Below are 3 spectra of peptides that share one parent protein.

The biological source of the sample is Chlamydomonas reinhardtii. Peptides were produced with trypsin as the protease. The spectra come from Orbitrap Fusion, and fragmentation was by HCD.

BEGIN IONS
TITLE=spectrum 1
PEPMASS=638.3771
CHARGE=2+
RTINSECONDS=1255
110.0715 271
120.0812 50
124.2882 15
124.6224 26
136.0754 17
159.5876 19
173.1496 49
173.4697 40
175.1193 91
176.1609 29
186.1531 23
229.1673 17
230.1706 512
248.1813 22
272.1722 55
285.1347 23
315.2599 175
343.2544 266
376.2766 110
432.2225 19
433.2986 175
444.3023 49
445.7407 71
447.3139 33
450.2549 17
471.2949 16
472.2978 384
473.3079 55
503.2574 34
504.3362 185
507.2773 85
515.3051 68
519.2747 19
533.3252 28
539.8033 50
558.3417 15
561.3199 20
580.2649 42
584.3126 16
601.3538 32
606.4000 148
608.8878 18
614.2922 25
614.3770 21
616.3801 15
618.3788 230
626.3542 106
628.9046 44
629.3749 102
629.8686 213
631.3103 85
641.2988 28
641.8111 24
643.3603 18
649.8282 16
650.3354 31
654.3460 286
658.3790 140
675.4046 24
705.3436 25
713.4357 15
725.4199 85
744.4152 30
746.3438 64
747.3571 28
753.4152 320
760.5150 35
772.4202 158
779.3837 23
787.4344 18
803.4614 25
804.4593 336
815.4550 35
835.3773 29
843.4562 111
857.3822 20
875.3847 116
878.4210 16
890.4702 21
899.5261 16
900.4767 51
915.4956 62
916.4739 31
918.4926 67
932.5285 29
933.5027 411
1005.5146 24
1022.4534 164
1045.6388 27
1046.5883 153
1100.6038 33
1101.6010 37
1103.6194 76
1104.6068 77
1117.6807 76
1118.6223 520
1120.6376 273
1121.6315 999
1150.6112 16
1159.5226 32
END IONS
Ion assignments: cleaved tag = 230.1706, y6 = 933.5027, b2 = 472.2978, y5 = 804.4593, b1 = 343.2544, y4 = 618.3788, p-NH3++ = 629.8686, y3 = 504.3362, y2 = 433.2986, a1 = 315.2599, b4 = 772.4202, b3 = 658.3790, b5 = 843.4562, y1 = 376.2766, p-H2O++ = 629.3749, y6-H2O = 915.4956, b6 = 900.4767, a2 = 444.3023, y4-NH3 = 601.3538, y6-NH3 = 916.4739, y5-NH3 = 787.4344
Best candidate: (tmt)-IEWNAGK(tmt) (confidence 0.99)
Apparently also in the isolation window: (tmt)-GYGFVHFEDQAAADR (3+), giving y1 = 175.1193, y4 = 432.2225, b2 = 450.2549, y5 = 503.2574, b3 = 507.2773, b4 = 654.3460, y7 = 746.3438, b5 = 753.4152, y8 = 875.3847, b6 = 890.4702, y9 = 1022.4534, y10 = 1159.5226

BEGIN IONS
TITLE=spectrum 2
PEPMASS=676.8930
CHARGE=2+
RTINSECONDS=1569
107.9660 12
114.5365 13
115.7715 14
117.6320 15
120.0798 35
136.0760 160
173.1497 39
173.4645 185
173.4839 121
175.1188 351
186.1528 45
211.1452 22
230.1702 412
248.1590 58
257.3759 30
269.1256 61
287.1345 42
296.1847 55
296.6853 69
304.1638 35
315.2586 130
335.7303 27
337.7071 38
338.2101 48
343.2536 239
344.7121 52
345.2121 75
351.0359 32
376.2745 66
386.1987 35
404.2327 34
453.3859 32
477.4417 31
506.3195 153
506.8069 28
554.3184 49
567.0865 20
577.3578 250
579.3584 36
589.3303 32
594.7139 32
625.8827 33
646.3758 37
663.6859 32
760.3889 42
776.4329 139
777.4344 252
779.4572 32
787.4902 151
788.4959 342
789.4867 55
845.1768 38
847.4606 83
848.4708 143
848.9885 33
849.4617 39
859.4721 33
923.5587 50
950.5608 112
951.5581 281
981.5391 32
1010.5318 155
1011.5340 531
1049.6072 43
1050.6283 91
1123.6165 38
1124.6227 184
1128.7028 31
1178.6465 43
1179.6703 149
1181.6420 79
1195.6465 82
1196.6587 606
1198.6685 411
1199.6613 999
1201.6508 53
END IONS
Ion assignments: cleaved tag = 230.1702, y1 = 175.1188, b3 = 577.3578, b1 = 343.2536, Y immonium = 136.0760, y8 = 1010.5318, b2 = 506.3195, b5 = 787.4902, y6 = 776.4329, a1 = 315.2586, b6 = 950.5608, y7 = 847.4606, b8 = 1178.6465, b7 = 1049.6072, y2-NH3 = 287.1345, y3-NH3 = 386.1987, y2 = 304.1638
Best candidate: (tmt)-LYAPLYVER (confidence 0.99)

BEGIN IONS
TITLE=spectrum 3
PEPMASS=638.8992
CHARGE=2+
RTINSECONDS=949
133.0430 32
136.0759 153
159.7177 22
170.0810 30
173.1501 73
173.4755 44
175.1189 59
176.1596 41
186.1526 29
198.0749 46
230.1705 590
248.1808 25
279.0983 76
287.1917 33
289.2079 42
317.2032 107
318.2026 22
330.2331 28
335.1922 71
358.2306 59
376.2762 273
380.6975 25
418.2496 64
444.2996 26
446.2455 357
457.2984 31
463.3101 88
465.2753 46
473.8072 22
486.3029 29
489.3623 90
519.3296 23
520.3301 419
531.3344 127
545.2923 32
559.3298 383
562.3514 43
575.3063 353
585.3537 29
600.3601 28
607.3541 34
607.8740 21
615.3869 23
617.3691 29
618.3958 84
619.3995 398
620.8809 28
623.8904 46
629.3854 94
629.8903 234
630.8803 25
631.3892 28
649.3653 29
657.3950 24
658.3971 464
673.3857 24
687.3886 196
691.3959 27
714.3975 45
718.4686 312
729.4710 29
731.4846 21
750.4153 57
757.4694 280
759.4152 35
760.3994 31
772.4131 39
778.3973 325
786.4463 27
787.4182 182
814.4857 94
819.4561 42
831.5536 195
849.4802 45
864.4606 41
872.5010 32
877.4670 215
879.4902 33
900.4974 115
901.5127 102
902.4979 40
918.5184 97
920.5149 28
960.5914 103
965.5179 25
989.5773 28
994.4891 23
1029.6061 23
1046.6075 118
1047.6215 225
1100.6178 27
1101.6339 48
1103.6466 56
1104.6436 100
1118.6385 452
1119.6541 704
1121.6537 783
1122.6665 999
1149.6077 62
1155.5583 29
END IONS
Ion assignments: cleaved tag = 230.1705, b4 = 658.3971, y3 = 520.3301, y4 = 619.3995, b3 = 559.3298, b2 = 446.2455, y5 = 718.4686, b5 = 757.4694, y1 = 376.2762, p-H2O++ = 629.8903, y6 = 831.5536, a3 = 531.3344, b1 = 317.2032, y7 = 960.5914, b7 = 901.5127, b6 = 814.4857, y2 = 463.3101, a2 = 418.2496, a1 = 289.2079, a5 = 729.4710
Best candidate: (tmt)-SEIVVGSK(tmt) (confidence 0.99)

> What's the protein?
Uncharacterized protein (CHLRE_09g416350v5, A8J513).

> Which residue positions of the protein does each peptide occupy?
LYAPLYVER (69-77), SEIVVGSK (78-85), IEWNAGK (188-194).

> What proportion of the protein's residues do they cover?
Coverage by residue: 24 of 334 (7%).